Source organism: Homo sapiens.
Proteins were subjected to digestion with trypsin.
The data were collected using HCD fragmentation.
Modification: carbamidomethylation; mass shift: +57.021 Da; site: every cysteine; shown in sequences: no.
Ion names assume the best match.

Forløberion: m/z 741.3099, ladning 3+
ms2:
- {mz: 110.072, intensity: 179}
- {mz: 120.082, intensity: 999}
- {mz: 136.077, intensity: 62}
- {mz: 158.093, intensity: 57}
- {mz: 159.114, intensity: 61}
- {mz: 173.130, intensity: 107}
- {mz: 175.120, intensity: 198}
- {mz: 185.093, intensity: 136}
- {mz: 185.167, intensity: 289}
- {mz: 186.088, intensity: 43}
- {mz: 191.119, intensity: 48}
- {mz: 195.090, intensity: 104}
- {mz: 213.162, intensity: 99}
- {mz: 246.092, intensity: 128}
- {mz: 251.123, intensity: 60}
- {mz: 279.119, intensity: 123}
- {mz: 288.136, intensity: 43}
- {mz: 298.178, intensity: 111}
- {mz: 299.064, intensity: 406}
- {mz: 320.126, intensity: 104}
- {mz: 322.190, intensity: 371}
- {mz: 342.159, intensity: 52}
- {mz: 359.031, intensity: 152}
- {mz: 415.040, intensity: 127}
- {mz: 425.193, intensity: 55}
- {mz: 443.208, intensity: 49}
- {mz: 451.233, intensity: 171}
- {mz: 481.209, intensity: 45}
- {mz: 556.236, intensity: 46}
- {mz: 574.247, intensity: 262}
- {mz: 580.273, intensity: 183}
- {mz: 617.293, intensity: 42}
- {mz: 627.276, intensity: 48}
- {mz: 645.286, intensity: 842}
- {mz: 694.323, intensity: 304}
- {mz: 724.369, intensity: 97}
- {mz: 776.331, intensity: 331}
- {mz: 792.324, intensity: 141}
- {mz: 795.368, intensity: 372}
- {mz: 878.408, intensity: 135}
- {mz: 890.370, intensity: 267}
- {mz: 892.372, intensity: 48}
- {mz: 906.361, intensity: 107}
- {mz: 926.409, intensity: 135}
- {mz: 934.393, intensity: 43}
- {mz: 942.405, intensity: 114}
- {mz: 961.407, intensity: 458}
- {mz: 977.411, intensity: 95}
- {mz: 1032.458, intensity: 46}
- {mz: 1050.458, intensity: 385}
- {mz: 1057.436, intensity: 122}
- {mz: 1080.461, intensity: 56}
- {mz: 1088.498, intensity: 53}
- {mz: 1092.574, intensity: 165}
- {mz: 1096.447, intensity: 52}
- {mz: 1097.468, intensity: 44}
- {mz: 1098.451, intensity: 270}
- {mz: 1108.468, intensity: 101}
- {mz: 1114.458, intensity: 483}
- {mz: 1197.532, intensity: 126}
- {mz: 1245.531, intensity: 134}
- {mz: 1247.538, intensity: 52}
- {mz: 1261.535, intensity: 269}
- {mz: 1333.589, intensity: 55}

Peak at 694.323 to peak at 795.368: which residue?
Spacing 101.045 -> threonine (T), residue mass 101.048.

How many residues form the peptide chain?
Residue count: 19.

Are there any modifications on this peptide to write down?
Yes, this peptide carries oxidation on M13.

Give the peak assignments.
imm H at 110.072; imm F at 120.082; y1-NH3 at 158.093; y1 at 175.120; int. NA at 186.088; b2 at 195.090; int. MN at 246.092; int. FGD at 320.126; y2 at 322.190; b3 at 342.159; b4-H2O at 425.193; b4 at 443.208; y3 at 451.233; b9^2 at 481.209; b5-H2O at 556.236; b5 at 574.247; y4 at 580.273; a6 at 617.293; b6-H2O at 627.276; b6 at 645.286; y5 at 694.323; b7 at 776.331; y6 at 795.368; y7-CH4SO at 878.408; b8 at 890.370; y7 at 942.405; b9 at 961.407; y9-CH4SO at 1050.458; y8 at 1057.436; y9-H2O at 1096.447; b10 at 1108.468; y9 at 1114.458; y10-CH4SO at 1197.532; y10 at 1261.535

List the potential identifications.
HGFTMAMNAFGDM(+15.99)TNEEFR
Confidence: 0.99